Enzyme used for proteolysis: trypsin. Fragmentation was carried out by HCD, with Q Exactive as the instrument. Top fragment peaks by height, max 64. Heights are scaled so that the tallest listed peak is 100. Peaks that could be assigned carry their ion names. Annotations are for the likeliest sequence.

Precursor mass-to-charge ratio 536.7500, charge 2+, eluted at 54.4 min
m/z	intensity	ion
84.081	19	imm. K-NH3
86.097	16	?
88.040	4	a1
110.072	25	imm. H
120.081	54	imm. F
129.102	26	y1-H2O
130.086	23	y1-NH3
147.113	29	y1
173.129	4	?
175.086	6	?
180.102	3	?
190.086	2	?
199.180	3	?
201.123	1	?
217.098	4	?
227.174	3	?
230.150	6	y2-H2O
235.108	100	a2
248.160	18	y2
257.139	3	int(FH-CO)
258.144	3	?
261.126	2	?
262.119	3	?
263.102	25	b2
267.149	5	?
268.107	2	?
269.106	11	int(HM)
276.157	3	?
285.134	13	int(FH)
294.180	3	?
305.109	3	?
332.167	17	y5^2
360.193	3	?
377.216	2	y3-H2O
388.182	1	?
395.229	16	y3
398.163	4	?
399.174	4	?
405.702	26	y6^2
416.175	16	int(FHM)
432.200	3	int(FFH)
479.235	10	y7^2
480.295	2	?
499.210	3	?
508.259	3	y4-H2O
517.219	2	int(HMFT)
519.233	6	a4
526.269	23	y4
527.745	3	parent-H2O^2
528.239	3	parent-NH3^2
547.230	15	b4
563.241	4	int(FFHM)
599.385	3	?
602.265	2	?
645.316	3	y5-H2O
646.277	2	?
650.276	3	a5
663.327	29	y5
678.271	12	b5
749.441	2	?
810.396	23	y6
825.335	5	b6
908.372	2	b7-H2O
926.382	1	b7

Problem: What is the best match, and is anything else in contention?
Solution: DFFHMFTK - secure

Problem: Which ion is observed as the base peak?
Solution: The ion a2 accounts for m/z 235.108: the first 2 residues (DF), charge 1+, minus CO.

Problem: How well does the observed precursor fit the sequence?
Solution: The calculated m/z is 536.7497, so the error is +0.6 ppm.

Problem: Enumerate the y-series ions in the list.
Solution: y1, y2, y3, y4, y5, y6 and y7.

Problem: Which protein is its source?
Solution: Proteasome subunit alpha type (PSYICH_LOCUS7983, A0A9P0G9H0), residues 224 to 231.